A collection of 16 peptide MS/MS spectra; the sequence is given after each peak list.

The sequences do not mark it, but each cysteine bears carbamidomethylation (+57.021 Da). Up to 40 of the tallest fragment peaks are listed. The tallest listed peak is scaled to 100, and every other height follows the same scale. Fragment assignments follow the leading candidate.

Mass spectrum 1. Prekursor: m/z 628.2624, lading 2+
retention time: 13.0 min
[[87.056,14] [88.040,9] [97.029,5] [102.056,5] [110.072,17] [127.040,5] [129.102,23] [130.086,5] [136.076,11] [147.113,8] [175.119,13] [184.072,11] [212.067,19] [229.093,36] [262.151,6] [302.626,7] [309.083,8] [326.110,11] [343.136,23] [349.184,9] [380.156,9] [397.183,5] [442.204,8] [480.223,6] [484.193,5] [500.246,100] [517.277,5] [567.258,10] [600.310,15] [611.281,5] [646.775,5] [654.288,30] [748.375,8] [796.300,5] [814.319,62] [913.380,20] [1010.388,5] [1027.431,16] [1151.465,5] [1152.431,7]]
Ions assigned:
a1: 87.056
y1: 175.119
b2-NH3: 212.067
b2: 229.093
y2: 262.151
b3-NH3: 326.110
b3: 343.136
y3: 349.184
b4: 442.204
y4: 480.223
y5: 567.258
y6: 654.288
y7-H2O: 796.300
y7: 814.319
y8: 913.380
y9: 1027.431
Peptide matches:
#1 NNNVCSSMSSR (confident, 99%)
Mods: only the fixed ones
Calculated monoisotopic mass: 1254.5081 Da
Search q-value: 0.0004
Measured neutral mass: 1254.510 Da

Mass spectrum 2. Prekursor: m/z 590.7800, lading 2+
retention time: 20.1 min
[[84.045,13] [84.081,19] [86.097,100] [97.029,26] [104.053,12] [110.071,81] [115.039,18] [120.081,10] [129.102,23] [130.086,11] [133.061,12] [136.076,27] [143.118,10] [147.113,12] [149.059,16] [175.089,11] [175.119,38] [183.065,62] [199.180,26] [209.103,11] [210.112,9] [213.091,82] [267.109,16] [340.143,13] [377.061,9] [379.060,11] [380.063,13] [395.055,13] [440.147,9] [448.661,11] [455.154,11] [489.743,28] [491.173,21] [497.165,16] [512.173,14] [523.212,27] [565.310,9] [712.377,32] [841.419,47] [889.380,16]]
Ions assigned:
imm E-H2O: 84.045
imm L/I: 86.097
imm M: 104.053
imm H: 110.071
imm F: 120.081
imm Y: 136.076
a2: 175.089
y1: 175.119
int(AH): 209.103
int(HE): 267.109
b3: 340.143
y7²⁺: 489.743
y4: 565.310
y5: 712.377
y6: 841.419
Peptide matches:
#1 MAHEFNYIR (confident, 99%)
Mods: none
Calculated monoisotopic mass: 1179.5495 Da
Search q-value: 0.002
Measured neutral mass: 1179.545 Da

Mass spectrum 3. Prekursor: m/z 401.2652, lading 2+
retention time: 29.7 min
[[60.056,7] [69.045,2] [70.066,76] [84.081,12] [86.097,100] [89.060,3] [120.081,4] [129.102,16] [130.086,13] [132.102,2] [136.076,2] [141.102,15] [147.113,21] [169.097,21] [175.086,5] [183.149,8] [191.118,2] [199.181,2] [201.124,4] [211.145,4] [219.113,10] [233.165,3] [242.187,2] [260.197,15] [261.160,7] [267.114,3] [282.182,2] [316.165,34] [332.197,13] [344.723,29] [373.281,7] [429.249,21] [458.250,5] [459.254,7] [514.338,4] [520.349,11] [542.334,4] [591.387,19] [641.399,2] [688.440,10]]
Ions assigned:
imm P: 70.066
imm K-NH3: 84.081
imm L/I: 86.097
imm F: 120.081
y1-H2O: 129.102
y1-NH3: 130.086
int(PA-CO): 141.102
y1: 147.113
int(PA): 169.097
a2: 183.149
int(AF-CO): 191.118
b2: 211.145
int(AF): 219.113
int(FL-CO): 233.165
y2-H2O: 242.187
y2: 260.197
int(FL): 261.160
b3: 282.182
int(PAF): 316.165
int(AFL): 332.197
y6²⁺: 344.723
y3: 373.281
b4: 429.249
a5: 514.338
y4: 520.349
b5: 542.334
y5: 591.387
y6: 688.440
Peptide matches:
#1 LPAFLLK (confident, 99%)
Mods: none
Calculated monoisotopic mass: 800.5160 Da
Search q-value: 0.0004
Measured neutral mass: 800.516 Da

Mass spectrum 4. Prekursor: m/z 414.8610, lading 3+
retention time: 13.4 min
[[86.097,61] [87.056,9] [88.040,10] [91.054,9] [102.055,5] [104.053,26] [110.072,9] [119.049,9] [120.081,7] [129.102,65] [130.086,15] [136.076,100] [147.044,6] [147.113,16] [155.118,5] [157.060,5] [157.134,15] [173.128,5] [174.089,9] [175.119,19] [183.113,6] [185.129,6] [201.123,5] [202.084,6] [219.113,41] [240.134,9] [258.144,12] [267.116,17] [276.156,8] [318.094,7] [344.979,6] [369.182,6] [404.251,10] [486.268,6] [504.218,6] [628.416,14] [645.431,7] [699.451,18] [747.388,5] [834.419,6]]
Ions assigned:
imm L/I: 86.097
imm N: 87.056
imm D: 88.040
imm E: 102.055
imm M: 104.053
y1-H2O: 129.102
y1-NH3: 130.086
imm Y: 136.076
y1: 147.113
int(NS-CO): 174.089
int(NS): 202.084
y2-H2O: 258.144
a2: 267.116
y2: 276.156
int(SDD): 318.094
y3: 404.251
y6: 747.388
y7: 834.419
Peptide matches:
#1 YMNSDDIKEK (confident, 99%)
Mods: none
Calculated monoisotopic mass: 1241.5598 Da
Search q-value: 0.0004
Measured neutral mass: 1241.561 Da

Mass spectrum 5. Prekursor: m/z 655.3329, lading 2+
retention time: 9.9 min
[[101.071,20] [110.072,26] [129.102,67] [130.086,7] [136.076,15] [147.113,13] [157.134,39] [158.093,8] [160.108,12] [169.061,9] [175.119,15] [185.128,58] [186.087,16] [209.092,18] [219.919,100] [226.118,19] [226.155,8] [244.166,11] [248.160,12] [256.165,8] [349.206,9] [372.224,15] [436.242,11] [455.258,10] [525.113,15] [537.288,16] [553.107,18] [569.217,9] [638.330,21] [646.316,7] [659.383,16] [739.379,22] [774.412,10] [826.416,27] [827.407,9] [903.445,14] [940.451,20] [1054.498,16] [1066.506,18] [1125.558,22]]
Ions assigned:
y1-H2O: 129.102
y1-NH3: 130.086
y1: 147.113
a2: 157.134
b2: 185.128
y2: 248.160
b3: 256.165
y3: 349.206
y4: 436.242
y5: 537.288
y6: 638.330
y7: 739.379
y8: 826.416
y9: 940.451
y10: 1054.498
Peptide matches:
#1 LAANNSTTTSTTK (confident, 99%)
Mods: none
Calculated monoisotopic mass: 1308.6521 Da
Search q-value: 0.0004
Measured neutral mass: 1308.651 Da

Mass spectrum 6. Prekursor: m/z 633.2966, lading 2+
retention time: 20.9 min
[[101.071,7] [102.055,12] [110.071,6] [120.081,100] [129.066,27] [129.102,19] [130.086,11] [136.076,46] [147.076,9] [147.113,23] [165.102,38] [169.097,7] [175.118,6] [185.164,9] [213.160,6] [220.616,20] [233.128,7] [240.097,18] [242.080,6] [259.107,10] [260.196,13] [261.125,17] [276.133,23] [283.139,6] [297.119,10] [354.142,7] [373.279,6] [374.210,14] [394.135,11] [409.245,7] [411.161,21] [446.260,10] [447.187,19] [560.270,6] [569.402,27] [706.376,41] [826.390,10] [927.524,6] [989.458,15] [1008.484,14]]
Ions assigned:
imm Q: 101.071
a1: 102.055
y1-H2O: 129.102
y1-NH3: 130.086
imm Y: 136.076
y1: 147.113
b2-H2O: 240.097
y2: 260.196
b3-H2O: 297.119
b4-H2O: 354.142
b5-H2O: 411.161
y4: 446.260
int(PYGE): 447.187
int(PYGEI): 560.270
y6: 706.376
y10: 1008.484
Peptide matches:
#1 EQGGGMPYGEIK (fairly confident, 90%)
Mods: none
Calculated monoisotopic mass: 1264.5758 Da
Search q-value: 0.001
Measured neutral mass: 1264.579 Da

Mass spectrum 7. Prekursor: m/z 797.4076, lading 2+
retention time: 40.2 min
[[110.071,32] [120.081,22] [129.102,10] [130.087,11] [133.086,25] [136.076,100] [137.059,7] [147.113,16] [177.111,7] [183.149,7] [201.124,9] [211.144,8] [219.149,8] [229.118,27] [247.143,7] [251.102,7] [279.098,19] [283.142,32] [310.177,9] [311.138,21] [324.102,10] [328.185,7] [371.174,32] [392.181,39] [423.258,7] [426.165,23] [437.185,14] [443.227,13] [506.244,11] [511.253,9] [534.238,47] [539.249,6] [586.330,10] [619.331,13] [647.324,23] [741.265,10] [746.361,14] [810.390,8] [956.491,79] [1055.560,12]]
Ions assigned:
imm F: 120.081
y1-H2O: 129.102
y1-NH3: 130.087
imm Y: 136.076
y1: 147.113
int(PL-CO): 183.149
a2: 201.124
int(PL): 211.144
int(FV-CO): 219.149
b2: 229.118
int(FV): 247.143
int(DY-CO): 251.102
int(DY): 279.098
int(YF-CO): 283.142
y2: 310.177
int(YF): 311.138
int(CY): 324.102
int(PLC): 371.174
b3: 392.181
y3: 423.258
int(DYF): 426.165
int(LCY): 437.185
a4: 511.253
int(PLCY): 534.238
b4: 539.249
y4: 586.330
int(PLCYI): 647.324
y5: 746.361
int(PLCYIY): 810.390
y7: 956.491
y8: 1055.560
Peptide matches:
#1 IDYFVPLCYIYK (confident, 99%)
Mods: only the fixed ones
Calculated monoisotopic mass: 1592.7949 Da
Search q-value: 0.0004
Measured neutral mass: 1592.801 Da

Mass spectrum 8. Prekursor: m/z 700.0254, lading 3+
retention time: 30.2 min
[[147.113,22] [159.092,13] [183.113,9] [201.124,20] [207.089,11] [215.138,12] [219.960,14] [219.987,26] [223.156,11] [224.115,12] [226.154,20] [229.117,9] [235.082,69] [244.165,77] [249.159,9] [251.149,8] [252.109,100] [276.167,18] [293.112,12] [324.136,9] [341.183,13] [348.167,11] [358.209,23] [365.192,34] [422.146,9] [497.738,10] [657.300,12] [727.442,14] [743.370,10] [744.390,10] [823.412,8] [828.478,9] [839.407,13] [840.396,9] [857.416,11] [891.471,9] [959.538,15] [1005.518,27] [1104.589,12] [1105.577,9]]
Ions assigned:
y1: 147.113
int(LS-H2O): 183.113
int(LS): 201.124
int(HI-CO): 223.156
a2: 224.115
y2-H2O: 226.154
b2-NH3: 235.082
y2: 244.165
int(HI): 251.149
b2: 252.109
int(YE): 293.112
y3-NH3: 341.183
b3-NH3: 348.167
y3: 358.209
b3: 365.192
b8²⁺: 497.738
b5: 657.300
b7-H2O: 839.407
b7-NH3: 840.396
b7: 857.416
y7: 891.471
y8: 1005.518
y9: 1104.589
Peptide matches:
#1 NHIYELSHVNFCLLNPK (confident, 99%)
Mods: only the fixed ones
Calculated monoisotopic mass: 2097.0466 Da
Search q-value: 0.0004
Measured neutral mass: 2097.054 Da

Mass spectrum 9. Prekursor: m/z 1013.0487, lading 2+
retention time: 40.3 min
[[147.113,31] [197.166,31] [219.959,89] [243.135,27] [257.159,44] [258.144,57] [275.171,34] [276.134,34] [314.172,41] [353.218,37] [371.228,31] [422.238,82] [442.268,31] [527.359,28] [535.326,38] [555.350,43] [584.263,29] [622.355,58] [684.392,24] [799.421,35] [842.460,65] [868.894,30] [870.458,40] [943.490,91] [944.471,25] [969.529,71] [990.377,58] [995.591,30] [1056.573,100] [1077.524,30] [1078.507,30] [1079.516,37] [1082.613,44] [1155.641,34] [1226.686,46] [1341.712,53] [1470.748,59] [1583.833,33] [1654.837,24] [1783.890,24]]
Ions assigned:
y1: 147.113
int(LE): 243.135
y2-H2O: 257.159
y2-NH3: 258.144
y2: 275.171
int(FQ): 276.134
int(LEA): 314.172
b3-H2O: 353.218
b3: 371.228
y3: 422.238
b4: 442.268
a5: 527.359
y4: 535.326
b5: 555.350
y5: 622.355
b6: 684.392
b7: 799.421
a8: 842.460
b8: 870.458
y8: 943.490
b9: 969.529
y9: 1056.573
b10: 1082.613
y10: 1155.641
y11: 1226.686
y12: 1341.712
y13: 1470.748
y14: 1583.833
y16: 1783.890
Peptide matches:
#1 KLEALEDAVLTGYSLFQK (confident, 99%)
Mods: none
Calculated monoisotopic mass: 2024.0830 Da
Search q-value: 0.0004
Measured neutral mass: 2024.083 Da

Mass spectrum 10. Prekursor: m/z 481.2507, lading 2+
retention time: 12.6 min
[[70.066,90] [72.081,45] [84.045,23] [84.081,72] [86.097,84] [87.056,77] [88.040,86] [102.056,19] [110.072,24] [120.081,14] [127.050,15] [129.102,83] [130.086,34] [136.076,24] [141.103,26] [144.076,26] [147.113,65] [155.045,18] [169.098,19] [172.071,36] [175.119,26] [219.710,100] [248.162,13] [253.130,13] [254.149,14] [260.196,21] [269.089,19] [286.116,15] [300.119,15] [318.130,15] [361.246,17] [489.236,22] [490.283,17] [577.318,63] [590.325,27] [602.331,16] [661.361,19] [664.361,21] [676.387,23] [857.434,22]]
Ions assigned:
imm V: 72.081
imm E-H2O: 84.045
imm K-NH3: 84.081
imm L/I: 86.097
a1: 87.056
imm E: 102.056
y1-H2O: 129.102
y1-NH3: 130.086
a2: 144.076
y1: 147.113
b2-NH3: 155.045
b2: 172.071
y2: 260.196
b3-NH3: 269.089
b3: 286.116
int(SET-H2O): 300.119
int(SET): 318.130
y3: 361.246
y4: 490.283
y5: 577.318
y6: 676.387
Peptide matches:
#1 NGNVSETIK (confident, 99%)
Mods: none
Calculated monoisotopic mass: 960.4876 Da
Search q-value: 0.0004
Measured neutral mass: 960.487 Da

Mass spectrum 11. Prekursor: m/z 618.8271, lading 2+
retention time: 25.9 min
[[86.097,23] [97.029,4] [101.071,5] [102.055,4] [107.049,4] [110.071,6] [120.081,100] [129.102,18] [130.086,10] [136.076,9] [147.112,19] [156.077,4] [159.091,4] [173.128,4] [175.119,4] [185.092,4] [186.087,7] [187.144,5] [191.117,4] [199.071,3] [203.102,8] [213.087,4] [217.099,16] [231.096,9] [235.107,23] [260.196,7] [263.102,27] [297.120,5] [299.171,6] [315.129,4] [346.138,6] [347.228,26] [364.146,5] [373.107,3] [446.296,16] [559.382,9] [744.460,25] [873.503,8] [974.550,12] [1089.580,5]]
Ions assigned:
imm L/I: 86.097
imm Q: 101.071
imm E: 102.055
imm F: 120.081
y1-H2O: 129.102
y1-NH3: 130.086
y1: 147.112
int(GQ): 186.087
int(TE-CO): 203.102
int(TE-H2O): 213.087
int(TE): 231.096
a2: 235.107
y2: 260.196
b2: 263.102
int(EGQ-H2O): 297.120
int(GQI): 299.171
int(EGQ): 315.129
b3-H2O: 346.138
y3: 347.228
b3: 364.146
y4: 446.296
y5: 559.382
y7: 744.460
y8: 873.503
y9: 974.550
y10: 1089.580
Peptide matches:
#1 FDTEGQIVSLK (confident, 99%)
Mods: none
Calculated monoisotopic mass: 1235.6398 Da
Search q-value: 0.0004
Measured neutral mass: 1235.640 Da

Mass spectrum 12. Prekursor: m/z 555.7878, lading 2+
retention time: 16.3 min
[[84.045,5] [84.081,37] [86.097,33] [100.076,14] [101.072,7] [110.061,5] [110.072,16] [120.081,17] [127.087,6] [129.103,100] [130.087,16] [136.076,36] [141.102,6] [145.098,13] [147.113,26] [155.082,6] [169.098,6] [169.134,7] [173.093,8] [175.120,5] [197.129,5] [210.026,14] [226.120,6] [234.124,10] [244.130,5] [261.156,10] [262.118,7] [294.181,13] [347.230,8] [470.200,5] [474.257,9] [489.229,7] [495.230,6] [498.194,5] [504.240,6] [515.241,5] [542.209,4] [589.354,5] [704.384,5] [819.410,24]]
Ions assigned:
imm E-H2O: 84.045
imm K-NH3: 84.081
imm L/I: 86.097
y1-H2O: 129.103
y1-NH3: 130.087
imm Y: 136.076
y1: 147.113
y3: 347.230
y8²⁺: 474.257
y5: 589.354
y6: 704.384
y7: 819.410
Peptide matches:
#1 YKDDLESIK (confident, 99%)
Mods: none
Calculated monoisotopic mass: 1109.5605 Da
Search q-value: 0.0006
Measured neutral mass: 1109.561 Da

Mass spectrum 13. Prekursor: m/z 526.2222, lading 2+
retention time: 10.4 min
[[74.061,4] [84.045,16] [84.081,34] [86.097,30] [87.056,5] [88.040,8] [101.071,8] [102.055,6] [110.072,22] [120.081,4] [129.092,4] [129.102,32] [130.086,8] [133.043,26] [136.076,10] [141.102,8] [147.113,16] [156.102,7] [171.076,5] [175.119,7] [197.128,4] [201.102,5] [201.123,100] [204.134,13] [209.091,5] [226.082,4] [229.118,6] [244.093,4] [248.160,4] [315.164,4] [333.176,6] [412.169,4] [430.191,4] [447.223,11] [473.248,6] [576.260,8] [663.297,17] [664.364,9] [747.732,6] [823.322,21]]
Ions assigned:
imm E-H2O: 84.045
imm K-NH3: 84.081
imm L/I: 86.097
imm N: 87.056
a1: 88.040
imm E: 102.055
y1-H2O: 129.102
y1-NH3: 130.086
imm C(cam): 133.043
y1: 147.113
a2: 201.123
y2: 204.134
int(EN-H2O): 226.082
b2: 229.118
int(EN): 244.093
y3-H2O: 315.164
y3: 333.176
y7²⁺: 412.169
y4-NH3: 430.191
y4: 447.223
y5: 576.260
y6: 663.297
y7: 823.322
Peptide matches:
#1 DICSENEGK (confident, 99%)
Mods: only the fixed ones
Calculated monoisotopic mass: 1050.4288 Da
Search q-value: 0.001
Measured neutral mass: 1050.430 Da

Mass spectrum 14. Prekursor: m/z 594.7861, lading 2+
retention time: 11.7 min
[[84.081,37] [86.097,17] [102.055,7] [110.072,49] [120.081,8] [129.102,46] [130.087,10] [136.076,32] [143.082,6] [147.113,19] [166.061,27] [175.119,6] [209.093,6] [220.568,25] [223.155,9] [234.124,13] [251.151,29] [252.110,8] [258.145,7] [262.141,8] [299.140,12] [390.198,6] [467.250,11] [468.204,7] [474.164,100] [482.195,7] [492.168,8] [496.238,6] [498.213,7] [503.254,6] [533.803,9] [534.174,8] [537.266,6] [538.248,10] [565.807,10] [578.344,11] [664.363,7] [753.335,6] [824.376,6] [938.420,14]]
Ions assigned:
imm K-NH3: 84.081
imm L/I: 86.097
imm E: 102.055
imm H: 110.072
imm F: 120.081
y1-H2O: 129.102
y1-NH3: 130.087
y1: 147.113
a2: 223.155
b2: 251.151
y2-H2O: 258.145
y3: 390.198
y4: 537.266
y9²⁺: 538.248
y6: 753.335
y7: 824.376
y8: 938.420
Peptide matches:
#1 IHNASEFNEK (confident, 99%)
Mods: none
Calculated monoisotopic mass: 1187.5571 Da
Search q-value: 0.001
Measured neutral mass: 1187.558 Da

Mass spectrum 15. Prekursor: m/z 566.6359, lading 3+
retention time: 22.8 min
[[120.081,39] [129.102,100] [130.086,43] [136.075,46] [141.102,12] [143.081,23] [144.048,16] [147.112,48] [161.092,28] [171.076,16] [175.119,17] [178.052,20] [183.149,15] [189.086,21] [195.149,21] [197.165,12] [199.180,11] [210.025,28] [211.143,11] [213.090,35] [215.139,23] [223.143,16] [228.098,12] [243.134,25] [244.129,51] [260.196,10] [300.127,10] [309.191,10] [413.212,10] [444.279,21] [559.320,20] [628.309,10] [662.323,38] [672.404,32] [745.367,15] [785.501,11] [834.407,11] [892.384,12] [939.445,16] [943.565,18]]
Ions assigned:
imm F: 120.081
y1-H2O: 129.102
y1-NH3: 130.086
y1: 147.112
y2: 260.196
y4: 444.279
b12-H2O²⁺: 662.323
y7: 745.367
y9: 939.445
Peptide matches:
#1 KLEIFQGHDADSPIK (fairly confident, 90%)
Mods: none
Calculated monoisotopic mass: 1696.8784 Da
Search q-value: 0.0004
Measured neutral mass: 1696.886 Da

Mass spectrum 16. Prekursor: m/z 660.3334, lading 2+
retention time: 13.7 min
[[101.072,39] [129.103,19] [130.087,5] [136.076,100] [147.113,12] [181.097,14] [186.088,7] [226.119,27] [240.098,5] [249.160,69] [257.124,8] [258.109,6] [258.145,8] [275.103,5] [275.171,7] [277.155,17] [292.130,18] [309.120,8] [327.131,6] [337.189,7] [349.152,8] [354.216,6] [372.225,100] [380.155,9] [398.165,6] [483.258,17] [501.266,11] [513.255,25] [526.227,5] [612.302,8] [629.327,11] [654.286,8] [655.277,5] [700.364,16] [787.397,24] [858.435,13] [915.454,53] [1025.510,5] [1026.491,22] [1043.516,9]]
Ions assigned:
imm Q: 101.072
y1-H2O: 129.103
y1-NH3: 130.087
imm Y: 136.076
y1: 147.113
int(QG): 186.088
int(PQ): 226.119
int(QE-H2O): 240.098
a2: 249.160
int(QGA): 257.124
int(QE): 258.109
y2-NH3: 258.145
y2: 275.171
b2: 277.155
int(YQ): 292.130
int(YQG): 349.152
y3-H2O: 354.216
y3: 372.225
y4-H2O: 483.258
y4: 501.266
y10-H2O²⁺: 513.255
y5-NH3: 612.302
y5: 629.327
y6: 700.364
y7: 787.397
y8: 858.435
y9: 915.454
y10-H2O: 1025.510
y10-NH3: 1026.491
y10: 1043.516
Peptide matches:
#1 IYQGASAQEPQK (confident, 99%)
Mods: none
Calculated monoisotopic mass: 1318.6517 Da
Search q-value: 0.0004
Measured neutral mass: 1318.652 Da

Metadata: Species sampled: Plasmodium falciparum 3D7. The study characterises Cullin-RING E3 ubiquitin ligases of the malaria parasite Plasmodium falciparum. Peptides were produced with trypsin as the protease. The spectra come from Q Exactive HF, and fragmentation was by HCD.